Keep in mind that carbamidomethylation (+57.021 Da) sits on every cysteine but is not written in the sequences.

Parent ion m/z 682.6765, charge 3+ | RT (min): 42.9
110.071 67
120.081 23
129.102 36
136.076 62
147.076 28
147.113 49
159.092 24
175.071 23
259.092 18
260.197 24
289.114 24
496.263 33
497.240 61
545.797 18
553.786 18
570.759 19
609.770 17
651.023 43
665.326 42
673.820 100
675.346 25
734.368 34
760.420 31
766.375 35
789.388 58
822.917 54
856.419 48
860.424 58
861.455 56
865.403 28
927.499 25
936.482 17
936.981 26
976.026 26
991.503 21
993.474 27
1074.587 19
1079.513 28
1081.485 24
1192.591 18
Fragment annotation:
* 147.11 = y1
* 734.37 = y7
* 865.40 = y8
* 1079.51 = y10
* 1192.59 = y11
* 665.33 = y12^2
* 766.38 = y14^2
* 822.92 = y15^2
* 936.48 = y17^2
* 175.07 = b2
* 289.11 = b3
* 129.10 = y1-H2O
* 147.08 = a2
* 110.07 = immonium H
* 936.98 = y17^2 13C
What it could be:
* SSNLLTTHLDVMSQDSVAK, probability 0.99
Formula: C85H144N24O32S
Calculated monoisotopic mass: 2045.0099 Da
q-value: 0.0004
Source protein: Dehydrogenase/reductase 9 (DHRS9, A0A2U9AVC4)
Residues: 74-92
Species: Scophthalmus maximus
Order not shown by the fragments: D10-V11, S13-A18

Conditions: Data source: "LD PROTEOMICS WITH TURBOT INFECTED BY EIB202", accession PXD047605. The analysed material came from Scophthalmus maximus. Sample conditions: material: liver lipid droplets; time: 48 hours post-injection; treatment: PBS injection (control). For digestion, trypsin was used. Instrument and fragmentation method: Q Exactive HF, HCD.